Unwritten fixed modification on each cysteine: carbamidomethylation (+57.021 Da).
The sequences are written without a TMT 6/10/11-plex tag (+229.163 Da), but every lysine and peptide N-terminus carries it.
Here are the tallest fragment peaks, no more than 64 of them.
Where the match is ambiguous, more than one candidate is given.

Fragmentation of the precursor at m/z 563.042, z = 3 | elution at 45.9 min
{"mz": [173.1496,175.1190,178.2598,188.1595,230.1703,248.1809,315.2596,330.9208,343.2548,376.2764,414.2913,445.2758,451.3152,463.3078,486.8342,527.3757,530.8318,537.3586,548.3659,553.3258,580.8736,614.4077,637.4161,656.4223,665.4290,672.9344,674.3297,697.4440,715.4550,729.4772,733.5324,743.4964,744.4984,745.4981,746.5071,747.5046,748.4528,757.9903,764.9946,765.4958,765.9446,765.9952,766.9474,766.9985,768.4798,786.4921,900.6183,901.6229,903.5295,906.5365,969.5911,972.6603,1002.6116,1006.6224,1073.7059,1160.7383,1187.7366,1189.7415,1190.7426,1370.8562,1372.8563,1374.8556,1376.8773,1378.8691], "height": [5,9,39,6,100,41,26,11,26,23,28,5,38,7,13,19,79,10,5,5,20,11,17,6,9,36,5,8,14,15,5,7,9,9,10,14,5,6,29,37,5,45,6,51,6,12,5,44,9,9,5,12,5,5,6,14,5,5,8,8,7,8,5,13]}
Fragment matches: 376.28 is y1, 733.53 is y2, 901.62 is y4, 451.32 is y4++, 972.66 is y5, 486.83 is y5++, 1073.71 is y6, 537.36 is y6++, 1160.74 is y7, 580.87 is y7++, 637.42 is y8++, 672.93 is y9++, 343.25 is b1, 414.29 is b2, 527.38 is b3, 614.41 is b4, 715.46 is b5, 786.49 is b6, 656.42 is b9++, 697.44 is b5-H2O, 768.48 is b6-H2O, 315.26 is a1, 230.17 is intact tag
Candidate: IALSTAPAKK
Assignment confidence: 99%
Calculated monoisotopic mass: 1686.1012 Da | Matched intensity: 46% | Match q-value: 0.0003 | Species: Cricetulus griseus | Observed mass: 1686.104 Da

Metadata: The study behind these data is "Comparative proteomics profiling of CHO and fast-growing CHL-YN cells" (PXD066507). Species: Cricetulus griseus. Experimental condition: tmt channels: CHO-K1-IgG cells, CHL-YN-IgG cells, lung tissue (triplicates); fraction: 23. Proteins were digested with trypsin. The mass spectrometer used was Orbitrap Fusion Lumos, with HCD as the fragmentation method.